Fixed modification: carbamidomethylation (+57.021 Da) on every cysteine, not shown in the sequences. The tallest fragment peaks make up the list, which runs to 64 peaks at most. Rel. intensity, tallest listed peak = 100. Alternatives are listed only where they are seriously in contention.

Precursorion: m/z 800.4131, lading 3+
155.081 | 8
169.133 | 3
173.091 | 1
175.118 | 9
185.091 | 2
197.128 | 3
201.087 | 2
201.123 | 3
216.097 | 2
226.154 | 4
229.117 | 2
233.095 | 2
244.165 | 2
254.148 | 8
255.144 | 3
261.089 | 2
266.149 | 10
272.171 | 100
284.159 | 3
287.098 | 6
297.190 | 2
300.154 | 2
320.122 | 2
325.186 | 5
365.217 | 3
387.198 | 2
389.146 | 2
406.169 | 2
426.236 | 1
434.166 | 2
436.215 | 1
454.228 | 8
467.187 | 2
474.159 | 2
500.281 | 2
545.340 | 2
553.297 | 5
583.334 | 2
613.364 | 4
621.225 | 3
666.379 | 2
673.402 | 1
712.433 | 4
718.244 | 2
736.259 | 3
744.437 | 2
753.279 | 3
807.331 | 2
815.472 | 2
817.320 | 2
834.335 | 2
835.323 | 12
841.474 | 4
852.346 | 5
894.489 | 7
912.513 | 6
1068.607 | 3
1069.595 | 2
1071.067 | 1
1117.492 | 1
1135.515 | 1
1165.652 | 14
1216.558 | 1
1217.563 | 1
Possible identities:
1) DGNFGFDVPVSVPGVAEVLLDPR, 0.99
Mods: none
Elemental formula: C109H167N27O34
Theoretical neutral mass: 2398.2169 Da
Precursor error: +0.2 ppm
Explained intensity: 84%
Bond coverage: 14 of 22
Protein: Phosphoenolpyruvate carboxykinase (ATP) (pckA, Q5LVJ2)
Residues: 469-491
Measured neutral mass: 2398.217 Da
Matched peaks: 155.081 [int PG], 169.133 [int VP-CO], 173.091 [int AE-CO], 175.118 [y1], 197.128 [int VP], 201.087 [int AE], 201.123 [int EV-CO], 229.117 [int EV], 254.148 [int VPG], 255.144 [y2-NH3], 266.149 [int PVS-H2O], 272.171 [y2], 284.159 [int PVS], 287.098 [b3], 300.154 [int VAE], 320.122 [int GFD], 325.186 [int PGVA], 387.198 [y3], 406.169 [a4], 434.166 [b4], 454.228 [int PGVAE], 467.187 [int FGFD], 474.159 [b5-NH3], 500.281 [y4], 553.297 [int PGVAEV], 583.334 [y11²⁺], 613.364 [y5], 621.225 [b6-NH3], 712.433 [y6], 736.259 [b7-NH3], 753.279 [b7], 834.335 [b8-H2O], 835.323 [b8-NH3], 841.474 [y7], 852.346 [b8], 912.513 [y8], 1068.607 [y10], 1117.492 [b11-H2O], 1165.652 [y11], 1216.558 [b12-H2O], 1217.563 [b12-H2O M+1]

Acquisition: Organisms in this study: Alteromonas macleodii and Ruegeria pomeroyi DSS-3. Conditions of this sample: strain: DSS-3; material: cells; medium: acetate. Digestion enzyme: trypsin. Tandem mass spectra were obtained on Orbitrap Fusion.